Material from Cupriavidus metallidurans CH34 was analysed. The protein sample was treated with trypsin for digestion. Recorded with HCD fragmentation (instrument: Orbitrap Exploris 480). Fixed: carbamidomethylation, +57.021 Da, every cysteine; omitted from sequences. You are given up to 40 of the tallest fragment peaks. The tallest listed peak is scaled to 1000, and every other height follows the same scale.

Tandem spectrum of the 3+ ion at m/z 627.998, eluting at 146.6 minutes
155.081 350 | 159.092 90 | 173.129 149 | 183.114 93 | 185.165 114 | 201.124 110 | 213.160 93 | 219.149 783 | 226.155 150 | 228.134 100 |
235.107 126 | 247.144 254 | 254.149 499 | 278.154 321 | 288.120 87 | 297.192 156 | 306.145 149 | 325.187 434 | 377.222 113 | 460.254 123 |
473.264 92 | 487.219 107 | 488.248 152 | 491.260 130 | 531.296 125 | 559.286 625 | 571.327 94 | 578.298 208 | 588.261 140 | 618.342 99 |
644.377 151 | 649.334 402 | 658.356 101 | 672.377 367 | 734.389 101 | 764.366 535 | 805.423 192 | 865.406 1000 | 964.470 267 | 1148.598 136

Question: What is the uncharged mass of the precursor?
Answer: 1880.972 Da; that is (m/z − 1.00728) times 3.

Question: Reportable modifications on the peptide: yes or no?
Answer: Modifications to report: none.

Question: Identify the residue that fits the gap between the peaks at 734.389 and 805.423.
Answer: Between the peaks lies a gap of 71.034, matching alanine (A), for which the residue mass is 71.037.

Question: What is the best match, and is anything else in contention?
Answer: VFPGVAYALVTDASNVMK
Assignment confidence: high, 99%

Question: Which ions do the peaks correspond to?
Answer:
155.081  int(PG)
173.129  int(VT-CO)
183.114  int(VT-H2O)
185.165  int(LV-CO)
201.124  int(VT)
213.160  int(LV)
219.149  a2
228.134  int(GVA)
235.107  int(AY)
247.144  b2
254.149  int(PGV)
278.154  y2
288.120  int(TDA)
306.145  int(AYA)
325.187  int(PGVA)
377.222  y3
488.248  int(PGVAY)
491.260  y4
559.286  int(PGVAYA)
571.327  b6
578.298  y5
649.334  y6
734.389  b7
764.366  y7
805.423  b8
865.406  y8
964.470  y9
1148.598  y11

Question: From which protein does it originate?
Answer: LysM domain-containing protein (Rmet_3566, Q1LHD8), residues 332 to 349.

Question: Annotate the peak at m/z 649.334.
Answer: m/z 649.334 = y6; the last 6 residues (ASNVMK), charge 1+.